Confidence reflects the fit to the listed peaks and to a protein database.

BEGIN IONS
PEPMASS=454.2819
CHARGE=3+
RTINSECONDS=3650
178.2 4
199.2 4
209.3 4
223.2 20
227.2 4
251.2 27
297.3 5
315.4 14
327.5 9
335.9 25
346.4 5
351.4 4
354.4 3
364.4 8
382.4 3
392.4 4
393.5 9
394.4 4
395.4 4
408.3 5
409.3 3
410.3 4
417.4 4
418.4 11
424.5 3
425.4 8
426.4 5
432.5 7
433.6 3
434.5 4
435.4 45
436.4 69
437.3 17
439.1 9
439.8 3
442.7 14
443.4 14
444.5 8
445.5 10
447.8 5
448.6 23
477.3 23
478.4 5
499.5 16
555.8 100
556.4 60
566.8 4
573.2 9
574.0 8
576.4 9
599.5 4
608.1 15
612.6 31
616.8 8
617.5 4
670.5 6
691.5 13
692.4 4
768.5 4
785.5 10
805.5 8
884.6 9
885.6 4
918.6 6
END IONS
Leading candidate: HIIIVDNLKPAK
How sure: very strong
Molecular formula: C63H109N17O16 | Calculated mass: 1359.8238 Da | Intensity explained: 60% | Species: Borreliella burgdorferi | Measured neutral mass: 1359.824 Da
Interpreted peaks: 223.2 = a2, 251.2 = b2, 315.4 = y3, 335.9 = y6(2+), 364.4 = b3, 393.5 = y7(2+), 442.7 = y8(2+), 443.4 = y4, 448.6 = parent-H2O(3+), 477.3 = b4, 478.4 = b4 iso1, 499.5 = y9(2+), 555.8 = y10(2+), 556.4 = y5, 576.4 = b5, 608.1 = b11(2+), 612.6 = y11(2+), 670.5 = y6, 691.5 = b6, 692.4 = b6 iso1, 768.5 = y7-NH3, 785.5 = y7, 805.5 = b7, 884.6 = y8, 885.6 = y8 iso1, 918.6 = b8

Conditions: The material is from Borreliella burgdorferi. The enzyme used for digestion was trypsin. Fragmentation: CID; instrument: LTQ Orbitrap Velos. Fragment m/z values are accurate only to about 0.5.